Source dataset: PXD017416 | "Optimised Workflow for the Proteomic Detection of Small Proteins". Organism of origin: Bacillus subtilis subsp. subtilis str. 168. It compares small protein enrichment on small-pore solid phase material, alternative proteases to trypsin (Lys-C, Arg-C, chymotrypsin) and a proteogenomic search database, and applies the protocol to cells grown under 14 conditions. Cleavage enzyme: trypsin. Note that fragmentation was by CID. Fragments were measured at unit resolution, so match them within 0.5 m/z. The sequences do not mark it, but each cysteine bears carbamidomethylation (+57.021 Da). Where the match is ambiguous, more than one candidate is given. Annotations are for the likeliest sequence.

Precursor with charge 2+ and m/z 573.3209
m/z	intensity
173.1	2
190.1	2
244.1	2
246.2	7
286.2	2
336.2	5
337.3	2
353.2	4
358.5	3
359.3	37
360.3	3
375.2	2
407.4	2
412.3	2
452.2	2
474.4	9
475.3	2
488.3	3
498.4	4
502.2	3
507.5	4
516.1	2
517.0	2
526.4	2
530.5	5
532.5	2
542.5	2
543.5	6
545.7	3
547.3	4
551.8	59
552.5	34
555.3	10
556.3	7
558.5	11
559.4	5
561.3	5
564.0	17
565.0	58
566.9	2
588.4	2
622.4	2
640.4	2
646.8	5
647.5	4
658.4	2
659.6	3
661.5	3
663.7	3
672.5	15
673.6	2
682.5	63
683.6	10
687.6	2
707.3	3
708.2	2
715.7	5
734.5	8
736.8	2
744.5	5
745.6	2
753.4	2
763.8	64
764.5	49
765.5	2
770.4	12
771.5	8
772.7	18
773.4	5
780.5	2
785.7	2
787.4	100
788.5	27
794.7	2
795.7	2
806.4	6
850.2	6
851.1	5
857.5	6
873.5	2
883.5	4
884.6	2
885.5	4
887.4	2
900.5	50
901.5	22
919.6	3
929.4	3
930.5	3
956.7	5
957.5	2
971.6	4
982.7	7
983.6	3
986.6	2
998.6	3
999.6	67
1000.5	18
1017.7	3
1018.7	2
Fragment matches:
y_2 246.2
y_3 359.3
y_3 isotope 360.3
b_3 412.3
y_4 474.4
y_4 isotope 475.3
b_5 672.5
b_5 isotope 673.6
y_6 734.5
b_6-NH3 770.4
b_6 787.4
b_6 isotope 788.5
y_7-NH3 873.5
b_7-NH3 883.5
b_7-NH3 isotope 884.6
b_7 900.5
b_7 isotope 901.5
a_8 971.6
y_8-NH3 986.6
b_8 999.6
b_8 isotope 1000.5
Top hit: [Carbamyl]-VLRMEDLVK - 75%
Neutral mass: 1144.627 Da